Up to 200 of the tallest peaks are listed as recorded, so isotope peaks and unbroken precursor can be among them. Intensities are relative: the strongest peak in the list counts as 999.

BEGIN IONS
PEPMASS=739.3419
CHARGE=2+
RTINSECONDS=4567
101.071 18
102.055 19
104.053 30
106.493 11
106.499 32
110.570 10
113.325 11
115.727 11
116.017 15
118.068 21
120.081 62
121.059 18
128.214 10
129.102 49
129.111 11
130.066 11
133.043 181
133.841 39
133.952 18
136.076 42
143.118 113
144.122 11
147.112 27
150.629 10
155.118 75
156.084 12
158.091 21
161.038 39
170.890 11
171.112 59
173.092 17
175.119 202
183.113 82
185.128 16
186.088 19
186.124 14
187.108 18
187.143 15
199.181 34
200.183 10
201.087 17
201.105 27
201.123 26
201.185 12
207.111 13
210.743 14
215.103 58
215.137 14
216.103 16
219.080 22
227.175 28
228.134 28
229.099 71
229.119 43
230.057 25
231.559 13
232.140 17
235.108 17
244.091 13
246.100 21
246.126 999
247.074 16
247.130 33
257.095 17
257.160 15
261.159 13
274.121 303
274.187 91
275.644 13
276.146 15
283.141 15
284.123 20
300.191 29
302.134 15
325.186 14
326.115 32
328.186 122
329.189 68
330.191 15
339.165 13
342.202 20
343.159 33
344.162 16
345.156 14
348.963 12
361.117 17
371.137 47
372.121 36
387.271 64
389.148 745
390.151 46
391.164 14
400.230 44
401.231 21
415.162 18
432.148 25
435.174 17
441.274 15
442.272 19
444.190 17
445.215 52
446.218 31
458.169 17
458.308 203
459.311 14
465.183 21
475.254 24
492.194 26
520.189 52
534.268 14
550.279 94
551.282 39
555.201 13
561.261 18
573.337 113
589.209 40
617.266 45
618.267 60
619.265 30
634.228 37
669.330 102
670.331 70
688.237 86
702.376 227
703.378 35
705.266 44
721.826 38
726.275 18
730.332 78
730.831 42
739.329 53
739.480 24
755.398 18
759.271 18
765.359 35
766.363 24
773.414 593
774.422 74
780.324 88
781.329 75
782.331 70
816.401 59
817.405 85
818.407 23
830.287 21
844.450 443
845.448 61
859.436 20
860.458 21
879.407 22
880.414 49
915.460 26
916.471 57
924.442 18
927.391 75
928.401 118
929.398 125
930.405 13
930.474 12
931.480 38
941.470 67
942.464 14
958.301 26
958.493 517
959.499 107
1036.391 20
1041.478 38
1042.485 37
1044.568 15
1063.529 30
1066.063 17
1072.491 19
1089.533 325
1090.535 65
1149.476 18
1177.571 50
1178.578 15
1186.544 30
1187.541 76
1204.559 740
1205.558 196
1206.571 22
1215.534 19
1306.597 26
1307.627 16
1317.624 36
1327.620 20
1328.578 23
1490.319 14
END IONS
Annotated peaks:
175.12	y1
274.19	y2
387.27	y3
458.31	y4
573.34	y5
702.38	y6
773.41	y7
844.45	y8
958.49	y9
1089.53	y10
1204.56	y11
274.12	b2
389.15	b3
520.19	b4
634.23	b5
705.27	b6
158.09	y1-17
257.16	y2-17
755.40	y7-18
941.47	y9-17
1186.54	y11-18
1187.54	y11-17
371.14	b3-18
688.24	b6-17
759.27	b7-17
133.04	a1
246.13	a2
492.19	a4
730.33	p-18^2
173.09	internal AE-28
185.13	internal AI
186.09	internal NA
201.09	internal AE
201.12	internal LD-28
219.08	internal DM-28
229.12	internal LD
247.07	internal DM
361.12	internal DMN
102.06	Imm-E
104.05	Imm-M
129.11	Imm-R
247.13	a2 iso1
390.15	b3 iso1
459.31	y4 iso1
703.38	y6 iso1
730.83	p-18^2 iso1
774.42	y7 iso1
845.45	y8 iso1
959.50	y9 iso1
1090.54	y10 iso1
1205.56	y11 iso1
1206.57	y11 iso2
Rank 1: C(+57.02)LDMNAAEDAIVR (99%)
PTMs: carbamidomethylation on C1; Formula: C59H100N18O22S2; Share of listed intensity explained: 63%; Neutral mass: 1476.669 Da

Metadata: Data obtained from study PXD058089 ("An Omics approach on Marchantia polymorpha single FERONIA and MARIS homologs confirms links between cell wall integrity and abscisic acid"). This sample is of Marchantia polymorpha origin. The sample: run type: fraction series; material: thallus with rhizoids; pooled conditions: Tak-1, Tak-2, Mpfer-1, Mpmri-1; extract: strong cation exchange fractionation; fraction: SCX fraction 6. Enzyme used for proteolysis: trypsin. Instrument: Q Exactive Plus; fragmentation: HCD.